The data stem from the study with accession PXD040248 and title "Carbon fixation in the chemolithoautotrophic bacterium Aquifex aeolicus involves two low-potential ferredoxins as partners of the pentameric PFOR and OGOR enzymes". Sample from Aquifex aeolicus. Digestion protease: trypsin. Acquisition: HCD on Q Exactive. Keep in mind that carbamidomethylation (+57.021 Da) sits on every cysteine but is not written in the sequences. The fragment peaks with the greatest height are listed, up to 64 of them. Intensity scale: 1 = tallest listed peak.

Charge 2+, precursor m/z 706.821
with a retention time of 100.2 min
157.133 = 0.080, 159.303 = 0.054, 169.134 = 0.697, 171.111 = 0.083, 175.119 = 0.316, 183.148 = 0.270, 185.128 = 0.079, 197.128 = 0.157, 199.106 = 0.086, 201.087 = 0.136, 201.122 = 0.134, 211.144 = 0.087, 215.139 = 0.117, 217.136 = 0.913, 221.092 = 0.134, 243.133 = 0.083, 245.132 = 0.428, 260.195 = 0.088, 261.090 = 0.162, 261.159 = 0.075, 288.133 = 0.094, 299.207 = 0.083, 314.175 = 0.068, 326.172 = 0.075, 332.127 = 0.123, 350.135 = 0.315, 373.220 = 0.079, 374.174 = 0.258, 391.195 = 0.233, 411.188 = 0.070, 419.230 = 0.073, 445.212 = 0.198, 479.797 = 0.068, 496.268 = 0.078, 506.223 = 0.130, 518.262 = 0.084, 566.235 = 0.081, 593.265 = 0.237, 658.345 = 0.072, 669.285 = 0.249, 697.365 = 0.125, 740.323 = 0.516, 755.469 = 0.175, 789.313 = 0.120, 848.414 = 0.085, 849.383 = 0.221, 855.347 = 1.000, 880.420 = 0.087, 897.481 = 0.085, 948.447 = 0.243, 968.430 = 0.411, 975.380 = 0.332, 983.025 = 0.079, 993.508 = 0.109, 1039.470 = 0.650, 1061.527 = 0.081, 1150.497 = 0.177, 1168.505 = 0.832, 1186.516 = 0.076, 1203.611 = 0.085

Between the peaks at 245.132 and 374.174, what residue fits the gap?
The gap amounts to 129.042; the matching residue is glutamate (E) at residue mass 129.043.

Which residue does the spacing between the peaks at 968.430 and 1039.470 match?
Here the gap is 71.040, a match for alanine (A) with its residue mass of 71.037.

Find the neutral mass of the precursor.
1411.627 Da, found by subtracting 1.00728 from the m/z and multiplying the difference by 2.

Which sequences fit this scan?
LMEALDAYDSER
P(correct): 99%

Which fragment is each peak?
int AL-CO (157.133), y1 (175.119), int AL (185.128), int EA (201.087), a2 (217.136), b2 (245.132), int ME (261.090), int MEA (332.127), int DAY (350.135), b3 (374.174), y3 (391.195), b4 (445.212), y4 (506.223), y5 (669.285), y6 (740.323), y7 (855.347), y8 (968.430), y9 (1039.470), y10-H2O (1150.497), y10 (1168.505)

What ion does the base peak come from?
The peak at m/z 855.347 is assigned to y7, which represents the last 7 residues (DAYDSER), charge 1+.

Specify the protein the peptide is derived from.
Beta sliding clamp (dnaN, O67725), residues 319 to 330.

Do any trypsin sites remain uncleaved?
No missed cleavages.